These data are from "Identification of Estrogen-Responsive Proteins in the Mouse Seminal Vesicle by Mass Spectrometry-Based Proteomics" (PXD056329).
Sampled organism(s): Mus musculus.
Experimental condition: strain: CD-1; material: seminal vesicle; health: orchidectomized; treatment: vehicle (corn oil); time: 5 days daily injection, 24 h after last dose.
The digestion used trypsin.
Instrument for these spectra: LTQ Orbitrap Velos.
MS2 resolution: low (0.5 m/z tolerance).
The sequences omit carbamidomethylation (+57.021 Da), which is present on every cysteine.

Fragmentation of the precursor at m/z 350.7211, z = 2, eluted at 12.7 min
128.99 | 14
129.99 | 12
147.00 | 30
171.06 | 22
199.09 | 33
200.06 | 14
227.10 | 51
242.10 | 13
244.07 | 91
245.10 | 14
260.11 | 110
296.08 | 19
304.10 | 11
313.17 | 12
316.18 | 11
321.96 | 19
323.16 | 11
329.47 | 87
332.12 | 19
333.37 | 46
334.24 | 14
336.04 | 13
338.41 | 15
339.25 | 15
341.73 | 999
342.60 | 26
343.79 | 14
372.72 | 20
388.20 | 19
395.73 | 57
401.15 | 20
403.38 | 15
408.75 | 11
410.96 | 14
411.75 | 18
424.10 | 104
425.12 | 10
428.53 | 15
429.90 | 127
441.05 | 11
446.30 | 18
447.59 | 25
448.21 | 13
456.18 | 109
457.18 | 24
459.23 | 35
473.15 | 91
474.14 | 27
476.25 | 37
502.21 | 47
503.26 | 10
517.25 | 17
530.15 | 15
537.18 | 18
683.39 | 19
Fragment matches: 147.00 is y1 +K, 244.07 is y2 +P, 459.23 is y4 +SK, 171.06 is b2 +LG, 457.18 is b5 +ASK, 227.10 is y2-NH3, 341.73 is p-H2O²⁺
Rank 1: LGASKPK
Match probability: 80%
Alternatives: VAAALQK (prob. 10%)
More than one sequence is compatible with the scan.
Neutral mass: 699.428 Da